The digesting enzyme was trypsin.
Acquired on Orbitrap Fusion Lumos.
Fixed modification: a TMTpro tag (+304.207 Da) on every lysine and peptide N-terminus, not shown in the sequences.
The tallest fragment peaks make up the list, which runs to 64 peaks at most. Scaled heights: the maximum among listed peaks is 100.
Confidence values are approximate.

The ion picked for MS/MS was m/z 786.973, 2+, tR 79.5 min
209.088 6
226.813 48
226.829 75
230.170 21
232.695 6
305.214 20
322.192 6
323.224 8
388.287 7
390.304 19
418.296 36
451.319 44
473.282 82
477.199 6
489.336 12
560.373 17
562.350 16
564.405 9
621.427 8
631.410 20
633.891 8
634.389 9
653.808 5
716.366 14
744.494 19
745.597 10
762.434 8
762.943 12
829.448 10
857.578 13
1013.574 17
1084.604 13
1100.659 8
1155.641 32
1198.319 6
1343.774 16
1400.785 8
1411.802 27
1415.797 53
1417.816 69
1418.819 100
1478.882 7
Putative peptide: LAAALIGADGQIR
Assignment confidence: 99%
PTMs: only the fixed ones; Molecular formula: C63[13C]7H122N18[15N]2O20; Monoisotopic mass: 1571.9320 Da; Explained intensity: 36%; Bonds covered: 7 of 12; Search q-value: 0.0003; Measured neutral mass: 1571.931 Da; Order taken from the database: G7-D9, G10-R13
Peaks accounted for:
intact tag: 305.214
a1: 390.304
b1: 418.296
y4: 473.282
b2: 489.336
b3: 560.373
b4: 631.410
y7: 716.366
b5: 744.494
y8: 829.448
b6: 857.578
y10: 1013.574
y11: 1084.604
b9: 1100.659
y12: 1155.641